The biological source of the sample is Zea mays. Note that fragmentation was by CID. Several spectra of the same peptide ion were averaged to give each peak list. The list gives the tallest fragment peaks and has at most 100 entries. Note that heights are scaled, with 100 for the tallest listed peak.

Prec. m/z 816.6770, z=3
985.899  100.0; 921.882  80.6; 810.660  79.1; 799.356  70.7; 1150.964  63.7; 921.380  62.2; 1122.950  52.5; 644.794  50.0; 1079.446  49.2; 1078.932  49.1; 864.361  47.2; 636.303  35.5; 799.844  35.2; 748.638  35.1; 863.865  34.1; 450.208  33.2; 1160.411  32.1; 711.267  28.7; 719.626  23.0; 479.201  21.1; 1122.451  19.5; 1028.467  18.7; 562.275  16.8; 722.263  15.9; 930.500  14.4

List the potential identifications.
1. FGSWEDEGDHPYTQYFENAR	almost certain, 99%

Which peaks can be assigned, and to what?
{"636.303": "y5", "644.794": "y10++", "719.626": "y17+++", "722.263": "b6", "748.638": "y18+++", "799.356": "y6", "810.660": "precursor-H2O+++", "863.865": "y14++", "864.361": "y14++ iso1", "921.380": "y15++", "921.882": "y15++ iso1", "985.899": "y16++", "1028.467": "y8", "1078.932": "y17++", "1079.446": "y17++ iso1", "1122.451": "y18++", "1150.964": "y19++", "1160.411": "b10"}